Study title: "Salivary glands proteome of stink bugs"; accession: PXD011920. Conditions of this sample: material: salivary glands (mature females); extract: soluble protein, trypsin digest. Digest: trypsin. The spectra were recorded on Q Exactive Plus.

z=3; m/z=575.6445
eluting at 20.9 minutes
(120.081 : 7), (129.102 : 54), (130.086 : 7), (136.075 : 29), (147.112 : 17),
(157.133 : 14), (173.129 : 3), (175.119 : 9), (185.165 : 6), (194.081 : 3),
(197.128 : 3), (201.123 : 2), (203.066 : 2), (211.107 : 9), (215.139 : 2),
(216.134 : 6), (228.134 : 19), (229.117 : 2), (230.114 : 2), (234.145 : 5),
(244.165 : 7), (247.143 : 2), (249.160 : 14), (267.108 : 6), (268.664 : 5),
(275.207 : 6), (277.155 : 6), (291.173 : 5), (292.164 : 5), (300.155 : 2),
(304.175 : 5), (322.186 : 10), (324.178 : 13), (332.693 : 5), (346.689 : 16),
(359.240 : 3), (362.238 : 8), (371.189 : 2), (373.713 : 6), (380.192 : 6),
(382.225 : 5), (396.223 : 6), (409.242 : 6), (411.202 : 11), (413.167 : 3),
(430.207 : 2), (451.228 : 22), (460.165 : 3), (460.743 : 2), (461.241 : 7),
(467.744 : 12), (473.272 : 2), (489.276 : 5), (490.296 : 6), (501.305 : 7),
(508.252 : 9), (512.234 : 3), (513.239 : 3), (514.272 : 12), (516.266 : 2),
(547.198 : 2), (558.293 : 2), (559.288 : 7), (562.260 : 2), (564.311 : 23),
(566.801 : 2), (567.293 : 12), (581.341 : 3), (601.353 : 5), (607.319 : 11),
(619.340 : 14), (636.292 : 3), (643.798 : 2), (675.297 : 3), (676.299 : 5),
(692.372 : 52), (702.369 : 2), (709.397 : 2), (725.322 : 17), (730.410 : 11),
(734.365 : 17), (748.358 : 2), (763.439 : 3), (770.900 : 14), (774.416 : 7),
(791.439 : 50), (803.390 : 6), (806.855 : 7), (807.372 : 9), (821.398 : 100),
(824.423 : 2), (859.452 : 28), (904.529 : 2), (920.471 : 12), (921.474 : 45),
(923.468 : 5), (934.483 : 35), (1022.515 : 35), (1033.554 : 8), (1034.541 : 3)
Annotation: 129.102 = y1-18; 130.086 = y1-17; 147.112 = y1; 157.133 = a2; 173.129 = int IS-28; 201.123 = int IS; 203.066 = int SD; 216.134 = int SK; 228.134 = int QV; 267.108 = int HE; 275.207 = y2; 304.175 = b3-18; 322.186 = b3; 346.689 = b6(2+); 362.238 = y3; 371.189 = int EIQ; 380.192 = int IHE; 396.223 = b7(2+); 411.202 = y7(2+); 451.228 = b4; 460.165 = int SDEQ; 467.744 = y8(2+); 473.272 = y4-17; 490.296 = y4; 508.252 = int HEIQ; 514.272 = y13(3+); 564.311 = b5; 619.340 = y5; 692.372 = b6; 702.369 = y12(2+); 734.365 = y6; 763.439 = a7; 770.900 = y13(2+); 774.416 = b7-17; 791.439 = b7; 803.390 = y7-18; 821.398 = y7; 904.529 = b8; 934.483 = y8; 1033.554 = y9
Peptide call: AIHEIQVISDEQSKK
P(correct): 0.99
Molecular formula: C74H125N21O26; Error: +0.7 ppm; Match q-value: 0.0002; Stretches of unproven order: A1-I2